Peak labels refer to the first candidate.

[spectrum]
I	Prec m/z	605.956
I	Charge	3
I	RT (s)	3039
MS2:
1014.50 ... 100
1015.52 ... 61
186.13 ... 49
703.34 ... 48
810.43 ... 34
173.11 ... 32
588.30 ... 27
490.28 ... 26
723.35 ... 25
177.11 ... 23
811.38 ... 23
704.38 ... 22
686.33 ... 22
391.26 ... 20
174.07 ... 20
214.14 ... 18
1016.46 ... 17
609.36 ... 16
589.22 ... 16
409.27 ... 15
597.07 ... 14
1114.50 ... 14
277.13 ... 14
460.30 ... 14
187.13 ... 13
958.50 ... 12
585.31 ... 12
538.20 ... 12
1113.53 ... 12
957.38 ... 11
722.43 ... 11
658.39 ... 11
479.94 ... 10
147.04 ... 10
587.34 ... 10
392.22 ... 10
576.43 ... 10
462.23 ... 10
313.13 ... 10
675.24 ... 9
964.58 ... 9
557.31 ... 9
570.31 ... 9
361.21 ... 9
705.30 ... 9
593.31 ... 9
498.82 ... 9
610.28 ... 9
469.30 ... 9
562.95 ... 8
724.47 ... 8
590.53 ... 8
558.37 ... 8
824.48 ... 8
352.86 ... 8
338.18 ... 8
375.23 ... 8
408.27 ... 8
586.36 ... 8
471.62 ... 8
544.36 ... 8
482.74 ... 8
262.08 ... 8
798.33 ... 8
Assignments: 147.04 is y1 +K, 262.08 is y2 +D, 409.27 is y3 +F, 538.20 is y4 +E, 609.36 is y5 +A, 723.35 is y6 +N, 810.43 is y7 +S, 957.38 is y8 +F, 1014.50 is y9 +G, 1113.53 is y10 +V, 557.31 is y10++, 214.14 is b2 +NV, 361.21 is b3 +F, 490.28 is b4 +E, 703.34 is b6 +NV, 391.26 is y3-H2O, 587.34 is b5-NH3, 686.33 is b6-NH3, 186.13 is a2, 724.47 is y6 isotope, 811.38 is y7 isotope, 1015.52 is y9 isotope
Candidate: NVFENVVGFSNAEFDK
P(correct): 99%
Mods: none; Intensity explained: 52%; Bond coverage: 13 of 15; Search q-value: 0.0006; Protein's organism: Ruminiclostridium cellulolyticum

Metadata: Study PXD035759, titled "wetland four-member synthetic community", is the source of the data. A four-species synthetic wetland community (cellulolytic fermenter, sulfate reducer, hydrogenotrophic and acetoclastic methanogens) was grown on cellulose for 7 days, with or without daily sulfate addition, to study cross-feeding and the response to sulfate intrusion. Recorded for this sample: organism: Ruminiclostridium cellulolyticum + Desulfovibrio vulgaris + Methanospirillum hungatei + Methanosaeta concilii; strain: H10 + Hildenborough + JF-1 + GP6; material: cells (quad-culture cell pellet); medium: modified VM medium with 10 g/L cellulose. Enzyme: trypsin. For these measurements the instrument was LTQ Orbitrap Elite and fragmentation was done by HCD. Low-resolution MS/MS; allow 0.5 m/z on fragment masses.